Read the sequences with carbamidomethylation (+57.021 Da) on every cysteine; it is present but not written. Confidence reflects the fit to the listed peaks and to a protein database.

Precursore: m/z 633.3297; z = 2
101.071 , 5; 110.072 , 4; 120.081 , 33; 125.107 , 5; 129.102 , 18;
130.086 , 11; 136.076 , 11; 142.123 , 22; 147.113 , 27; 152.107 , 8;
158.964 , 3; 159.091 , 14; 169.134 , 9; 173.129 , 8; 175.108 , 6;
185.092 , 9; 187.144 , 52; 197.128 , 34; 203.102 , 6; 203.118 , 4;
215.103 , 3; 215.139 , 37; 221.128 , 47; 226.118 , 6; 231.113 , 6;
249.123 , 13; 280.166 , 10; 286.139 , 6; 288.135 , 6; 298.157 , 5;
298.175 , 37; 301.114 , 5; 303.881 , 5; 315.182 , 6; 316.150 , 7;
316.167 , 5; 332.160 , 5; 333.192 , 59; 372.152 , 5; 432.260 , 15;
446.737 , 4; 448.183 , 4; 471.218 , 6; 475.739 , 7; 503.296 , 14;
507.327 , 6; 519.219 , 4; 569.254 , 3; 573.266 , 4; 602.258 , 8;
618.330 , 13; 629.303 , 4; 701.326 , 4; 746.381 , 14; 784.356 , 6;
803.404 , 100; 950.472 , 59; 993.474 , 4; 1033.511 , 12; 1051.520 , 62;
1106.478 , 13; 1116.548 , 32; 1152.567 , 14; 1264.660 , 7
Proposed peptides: {"LTTFGQDAVWK": "confident"}
Formula: C59H88N14O17
Precursor error: -0.3 ppm
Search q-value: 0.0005
Species: Candidatus Nitrosocaldus
Observed mass: 1264.645 Da
Order not shown by the fragments: none
What each peak is:
147.113: y1
333.192: y2
432.260: y3
503.296: y4
618.330: y5
746.381: y6
803.404: y7
950.472: y8
475.739: y8(2+)
1051.520: y9
1152.567: y10
215.139: b2
129.102: y1-H2O
130.086: y1-NH3
315.182: y2-H2O
316.167: y2-NH3
1033.511: y9-H2O
197.128: b2-H2O
298.175: b3-H2O
187.144: a2
175.108: int(TT-CO)
185.092: int(TT-H2O)
203.102: int(TT)
221.128: int(TF-CO)
231.113: int(TF-H2O)
249.123: int(TF)
286.139: int(DAV)
301.114: int(GQD)
372.152: int(GQDA)
448.183: int(FGQD)
101.071: imm(Q)
120.081: imm(F)
159.091: imm(W)

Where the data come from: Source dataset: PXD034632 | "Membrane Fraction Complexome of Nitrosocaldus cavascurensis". In terms of species, the sample is from Candidatus Nitrosocaldus cavascurensis. The study investigates the subunit composition of the archaeal ammonia monooxygenase (AMO) complex using blue-native PAGE complexome profiling of membrane protein complexes. This dataset covers the thermophilic ammonia-oxidizing archaeon Nitrosocaldus cavascurensis, grown as a bioreactor batch culture; selected gel bands from one membrane preparation were analysed by mass spectrometry. Recorded for this sample: material: cell membrane fraction; medium: freshwater medium with 1 mM ammonium chloride and 1 mM pyruvate; setting: bioreactor batch culture at 68 °C, pH 7.0; extract: n-dodecyl-beta-D-maltoside solubilized membrane proteins, blue-native PAGE gel bands. Proteins were proteolysed with trypsin. Spectra were acquired on Q Exactive HF. The peak lists were processed by MaxQuant, which moves fragments of known charge to their 1+ m/z.